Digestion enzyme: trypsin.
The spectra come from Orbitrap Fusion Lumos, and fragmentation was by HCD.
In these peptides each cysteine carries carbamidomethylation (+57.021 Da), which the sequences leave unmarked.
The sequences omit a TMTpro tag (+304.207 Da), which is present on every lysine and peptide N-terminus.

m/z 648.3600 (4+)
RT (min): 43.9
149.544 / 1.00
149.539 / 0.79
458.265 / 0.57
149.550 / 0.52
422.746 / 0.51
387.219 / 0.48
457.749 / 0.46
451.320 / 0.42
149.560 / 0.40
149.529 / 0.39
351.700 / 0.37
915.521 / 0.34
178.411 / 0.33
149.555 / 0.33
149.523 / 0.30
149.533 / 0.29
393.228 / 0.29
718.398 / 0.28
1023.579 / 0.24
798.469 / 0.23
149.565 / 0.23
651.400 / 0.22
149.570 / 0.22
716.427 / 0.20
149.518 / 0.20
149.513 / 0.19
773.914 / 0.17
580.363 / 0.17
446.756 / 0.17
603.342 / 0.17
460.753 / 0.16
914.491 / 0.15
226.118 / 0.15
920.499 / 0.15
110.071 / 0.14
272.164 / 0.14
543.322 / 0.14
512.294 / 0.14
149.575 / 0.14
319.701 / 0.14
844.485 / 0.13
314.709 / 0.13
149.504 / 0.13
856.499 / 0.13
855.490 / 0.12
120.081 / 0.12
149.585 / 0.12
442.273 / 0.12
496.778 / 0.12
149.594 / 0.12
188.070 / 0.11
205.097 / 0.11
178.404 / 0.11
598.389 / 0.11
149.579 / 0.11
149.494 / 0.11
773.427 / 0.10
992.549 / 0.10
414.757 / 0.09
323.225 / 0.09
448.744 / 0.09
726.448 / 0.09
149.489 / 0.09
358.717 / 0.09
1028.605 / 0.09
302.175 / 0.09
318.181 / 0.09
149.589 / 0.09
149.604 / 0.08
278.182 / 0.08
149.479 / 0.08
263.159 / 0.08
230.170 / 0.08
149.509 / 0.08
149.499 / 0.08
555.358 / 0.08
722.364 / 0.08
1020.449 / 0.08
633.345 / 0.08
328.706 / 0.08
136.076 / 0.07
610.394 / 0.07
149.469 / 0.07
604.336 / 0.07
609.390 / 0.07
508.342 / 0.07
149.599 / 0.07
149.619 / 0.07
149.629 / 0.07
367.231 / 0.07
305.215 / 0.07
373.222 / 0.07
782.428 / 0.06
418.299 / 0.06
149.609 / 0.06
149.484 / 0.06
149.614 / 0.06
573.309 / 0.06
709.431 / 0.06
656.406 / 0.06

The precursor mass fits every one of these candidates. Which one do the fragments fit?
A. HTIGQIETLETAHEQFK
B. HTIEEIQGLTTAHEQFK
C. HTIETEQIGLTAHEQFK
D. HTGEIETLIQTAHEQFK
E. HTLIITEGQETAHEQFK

(B)
Matched b and y ions: 11 for A, 17 for B, 12 for C, 9 for D and 11 for E.

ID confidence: 99%
Assigned peaks: 110.071 is H immonium, 120.081 is F immonium, 263.159 is b(2)-18^2+, 272.164 is b(2)^2+, 305.215 is intact tag, 319.701 is b(3)-18^2+, 328.706 is b(3)^2+, 393.228 is b(4)^2+, 442.273 is b(1), 448.744 is b(5)-18^2+, 451.320 is y(1), 457.749 is b(5)^2+, 496.778 is y(5)^2+, 543.322 is b(2), 598.389 is y(2), 633.345 is y(8)^2+, 656.406 is b(3), 718.398 is y(10)^2+, 726.448 is y(3), 773.427 is y(11)-18^2+, 773.914 is y(11)-17^2+, 782.428 is y(11)^2+, 855.490 is y(4), 856.499 is y(4) isotope, 914.491 is b(5), 992.549 is y(5)